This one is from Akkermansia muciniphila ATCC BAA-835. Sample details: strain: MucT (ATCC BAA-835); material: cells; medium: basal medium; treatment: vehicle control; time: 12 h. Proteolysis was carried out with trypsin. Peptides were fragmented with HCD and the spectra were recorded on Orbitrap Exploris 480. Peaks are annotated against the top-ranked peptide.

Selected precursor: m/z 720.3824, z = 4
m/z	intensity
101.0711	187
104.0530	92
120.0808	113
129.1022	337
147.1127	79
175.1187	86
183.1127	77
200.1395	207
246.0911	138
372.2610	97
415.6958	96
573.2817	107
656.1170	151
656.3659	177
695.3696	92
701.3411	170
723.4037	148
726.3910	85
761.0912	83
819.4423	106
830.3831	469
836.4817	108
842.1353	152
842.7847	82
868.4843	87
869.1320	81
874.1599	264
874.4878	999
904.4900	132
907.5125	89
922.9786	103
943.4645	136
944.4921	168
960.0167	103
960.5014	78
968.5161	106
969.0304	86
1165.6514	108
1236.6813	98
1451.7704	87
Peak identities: b7+ 830.3831, y1-H2O+ 129.1022, Q immonium 101.0711, b6+ 701.3411, y6+ 723.4037, b8+ 943.4645, y17++ 904.4900, y10+ 1165.6514, y7+ 836.4817, b5+ 573.2817, y15++ 819.4423, y18++ 968.5161, y18-NH3++ 960.0167, y11+ 1236.6813, y3+ 372.2610, b7++ 415.6958, M immonium 104.0530, y13+ 1451.7704, y13++ 726.3910, y1+ 147.1127
Likeliest peptide: MRDVAQEIQGLSVSQATDILSYTPKK
Assignment confidence: confident
Formula: C124H208N34O42S
Monoisotopic mass: 2877.4906 Da
Precursor mass error: +3.4 ppm
Source protein: Large ribosomal subunit protein uL22 (rplV, B2UMT4)
Position in protein: 17-42
Species: Akkermansia muciniphila